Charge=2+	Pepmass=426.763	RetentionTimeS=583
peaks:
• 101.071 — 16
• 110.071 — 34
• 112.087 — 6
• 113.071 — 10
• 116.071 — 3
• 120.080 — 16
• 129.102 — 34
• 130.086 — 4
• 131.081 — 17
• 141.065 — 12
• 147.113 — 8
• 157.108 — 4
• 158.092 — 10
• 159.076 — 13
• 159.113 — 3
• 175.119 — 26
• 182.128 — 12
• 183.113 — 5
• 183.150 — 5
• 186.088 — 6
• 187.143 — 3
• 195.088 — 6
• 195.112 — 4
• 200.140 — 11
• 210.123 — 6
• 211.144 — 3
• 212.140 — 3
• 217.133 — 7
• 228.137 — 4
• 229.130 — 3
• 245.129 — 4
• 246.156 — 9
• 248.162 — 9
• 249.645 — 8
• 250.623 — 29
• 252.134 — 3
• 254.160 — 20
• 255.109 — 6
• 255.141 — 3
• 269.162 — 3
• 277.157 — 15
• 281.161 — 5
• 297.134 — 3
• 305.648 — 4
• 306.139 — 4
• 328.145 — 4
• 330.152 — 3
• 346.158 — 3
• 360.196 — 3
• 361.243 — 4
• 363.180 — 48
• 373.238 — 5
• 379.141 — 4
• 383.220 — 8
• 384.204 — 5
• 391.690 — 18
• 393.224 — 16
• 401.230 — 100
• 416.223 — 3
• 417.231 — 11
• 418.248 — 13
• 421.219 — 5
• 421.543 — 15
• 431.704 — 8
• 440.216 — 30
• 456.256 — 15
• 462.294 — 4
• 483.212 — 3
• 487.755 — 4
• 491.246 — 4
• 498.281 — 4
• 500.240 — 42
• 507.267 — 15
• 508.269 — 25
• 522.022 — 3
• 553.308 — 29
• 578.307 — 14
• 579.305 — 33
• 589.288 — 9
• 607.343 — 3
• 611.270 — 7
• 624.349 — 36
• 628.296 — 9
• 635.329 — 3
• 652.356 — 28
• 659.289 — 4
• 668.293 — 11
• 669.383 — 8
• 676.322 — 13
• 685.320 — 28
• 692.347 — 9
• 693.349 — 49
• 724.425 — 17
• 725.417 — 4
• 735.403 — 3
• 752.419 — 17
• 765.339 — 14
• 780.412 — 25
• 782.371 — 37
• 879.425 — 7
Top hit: KVYTITK
Confidence: strong
Competing matches: -
Explained intensity: 8%
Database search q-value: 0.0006
Protein's organism: Akkermansia muciniphila
Observed mass: 851.511 Da
Fragment assignments:
129.102  y1-H2O
130.086  y1-NH3
147.113  y1
211.144  b2-NH3
248.162  y2
361.243  y3
418.248  precursor-NH3++
462.294  y4
607.343  y5-H2O
724.425  y6
Probably co-isolated: RPFPPGQHGMR/3 at m/z 427.22, with y1 175.119, b2 254.160, y3 363.180, b3 401.230, b4 498.281, y4 500.240, y5 628.296, b6 652.356, y6 685.320, b7 780.412, y7 782.371, y8 879.425

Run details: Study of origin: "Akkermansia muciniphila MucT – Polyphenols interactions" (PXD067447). The material is from Akkermansia muciniphila ATCC BAA-835. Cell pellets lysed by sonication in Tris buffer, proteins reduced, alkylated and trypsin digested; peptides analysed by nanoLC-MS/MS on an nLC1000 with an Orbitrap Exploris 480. Sample details: strain: MucT (ATCC BAA-835); material: cells; medium: basal medium; treatment: vehicle control; time: 21 h. Digestion of the proteins employed trypsin. Note that the data were acquired on Orbitrap Exploris 480 with HCD fragmentation.